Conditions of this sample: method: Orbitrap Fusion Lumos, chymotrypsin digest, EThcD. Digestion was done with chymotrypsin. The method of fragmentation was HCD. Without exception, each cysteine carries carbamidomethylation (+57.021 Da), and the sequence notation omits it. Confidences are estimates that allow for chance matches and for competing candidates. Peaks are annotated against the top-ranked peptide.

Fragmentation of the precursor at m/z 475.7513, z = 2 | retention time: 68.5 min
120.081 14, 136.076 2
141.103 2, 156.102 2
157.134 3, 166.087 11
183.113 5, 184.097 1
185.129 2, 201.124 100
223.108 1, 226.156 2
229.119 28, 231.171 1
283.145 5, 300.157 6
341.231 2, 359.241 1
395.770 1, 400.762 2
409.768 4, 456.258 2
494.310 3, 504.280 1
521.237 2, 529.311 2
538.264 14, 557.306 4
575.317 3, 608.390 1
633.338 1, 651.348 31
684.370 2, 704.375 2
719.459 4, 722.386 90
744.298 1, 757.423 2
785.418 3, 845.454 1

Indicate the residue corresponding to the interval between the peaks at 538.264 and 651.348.
They sit 113.084 apart, and that matches leucine or isoleucine (L/I) (residue mass 113.084).

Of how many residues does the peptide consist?
8 residues.

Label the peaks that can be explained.
166.09 (y1 +F), 538.26 (y4 +RDT), 651.35 (y5 +I), 722.39 (y6 +A), 229.12 (b2 +DL), 300.16 (b3 +A), 684.37 (b6 +IRD), 785.42 (b7 +T), 521.24 (y4-NH3), 633.34 (y5-H2O), 704.38 (y6-H2O), 201.12 (a2), 757.42 (a7), 157.13 (int LA-CO), 185.13 (int LA), 341.23 (int AIR), 456.26 (int AIRD), 120.08 (F immonium)

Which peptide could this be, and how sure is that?
DLAIRDTF - firm

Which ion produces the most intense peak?
m/z 201.124, ion a2, the first 2 residues (DL), charge 1+, minus CO.

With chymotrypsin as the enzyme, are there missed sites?
1, located after L2.

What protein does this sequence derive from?
Plasma protease C1 inhibitor (SERPING1, P05155), residues 229 to 236.

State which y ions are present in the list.
y1, y4, y5 and y6.